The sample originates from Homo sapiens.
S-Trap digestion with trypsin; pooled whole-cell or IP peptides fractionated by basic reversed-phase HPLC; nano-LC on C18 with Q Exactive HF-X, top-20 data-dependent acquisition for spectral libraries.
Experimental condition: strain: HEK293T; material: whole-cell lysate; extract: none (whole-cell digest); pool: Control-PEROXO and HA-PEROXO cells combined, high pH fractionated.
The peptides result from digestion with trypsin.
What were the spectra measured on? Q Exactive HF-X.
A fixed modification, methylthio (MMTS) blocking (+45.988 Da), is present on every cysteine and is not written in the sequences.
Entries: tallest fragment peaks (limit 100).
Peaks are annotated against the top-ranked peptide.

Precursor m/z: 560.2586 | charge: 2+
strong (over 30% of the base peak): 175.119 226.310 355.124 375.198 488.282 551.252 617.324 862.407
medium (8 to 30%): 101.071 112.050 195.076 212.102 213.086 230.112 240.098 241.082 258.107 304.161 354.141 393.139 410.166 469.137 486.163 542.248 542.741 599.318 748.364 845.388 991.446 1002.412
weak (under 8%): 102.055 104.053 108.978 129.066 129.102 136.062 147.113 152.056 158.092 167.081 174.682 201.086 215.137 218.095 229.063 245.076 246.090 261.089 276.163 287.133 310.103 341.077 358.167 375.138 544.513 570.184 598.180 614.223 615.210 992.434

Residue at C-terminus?
Arginine, i.e. R.

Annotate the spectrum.
a(1) at 101.07, imm. E at 102.06, imm. M at 104.05, y(1)-NH3 at 158.09, y(1) at 175.12, int. AE at 201.09, int. NM-CO at 218.10, a(2) at 230.11, b(2)-H2O at 240.10, b(2)-NH3 at 241.08, int. NM at 246.09, b(2) at 258.11, int. ME at 261.09, y(2)-NH3 at 287.13, y(2) at 304.16, b(3)-H2O at 354.14, b(3)-NH3 at 355.12, y(3) at 375.20, b(4)-NH3 at 486.16, y(4) at 488.28, precursor-H2O 2+ at 551.25, y(5)-H2O at 599.32, b(5)-H2O at 614.22, b(5)-NH3 at 615.21, y(5) at 617.32, y(6) at 748.36, y(7)-NH3 at 845.39, y(7) at 862.41, y(8) at 991.45

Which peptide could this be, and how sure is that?
1) QENMELAER (99%)

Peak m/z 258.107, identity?
m/z 258.107, ion b(2), the first 2 residues (QE), charge 1+.